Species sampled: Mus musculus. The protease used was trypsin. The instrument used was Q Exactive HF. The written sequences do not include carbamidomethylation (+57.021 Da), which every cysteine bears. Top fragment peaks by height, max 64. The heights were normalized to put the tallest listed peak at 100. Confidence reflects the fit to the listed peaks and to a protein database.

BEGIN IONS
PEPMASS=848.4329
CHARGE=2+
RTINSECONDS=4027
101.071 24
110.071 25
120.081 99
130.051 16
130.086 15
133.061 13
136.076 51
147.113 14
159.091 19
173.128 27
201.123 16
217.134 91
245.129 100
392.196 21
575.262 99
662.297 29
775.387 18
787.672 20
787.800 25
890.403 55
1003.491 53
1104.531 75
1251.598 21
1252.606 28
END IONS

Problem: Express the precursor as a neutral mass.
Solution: Take the m/z, subtract 1.00728, multiply what remains by 2, and you get 1694.851 Da.

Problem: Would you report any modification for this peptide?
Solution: The answer is no.

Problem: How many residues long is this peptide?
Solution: Residues: 15.

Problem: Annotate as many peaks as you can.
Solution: 120.081 F immonium; 130.086 y(1)-NH3; 147.113 y(1); 173.128 a(2); 201.123 b(2); 217.134 int(PF-CO); 245.129 int(PF); 392.196 int(PFF); 575.262 y(5); 662.297 y(6); 775.387 y(7); 890.403 y(8); 1003.491 y(9); 1104.531 y(10); 1251.598 y(11); 1252.606 y(11) iso1

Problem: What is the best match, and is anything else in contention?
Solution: LSPFFTLDLSPTDDK
Confidence in the match: high
Could also be: -

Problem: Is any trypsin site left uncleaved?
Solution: Missed cleavages: none.

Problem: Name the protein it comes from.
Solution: Rho GTPase-activating protein 32 (Arhgap32, Q811P8), residues 862 to 876.

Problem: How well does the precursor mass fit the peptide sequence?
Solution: Calc. m/z 848.4274, error +6.4 ppm.

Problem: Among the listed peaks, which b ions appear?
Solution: b2.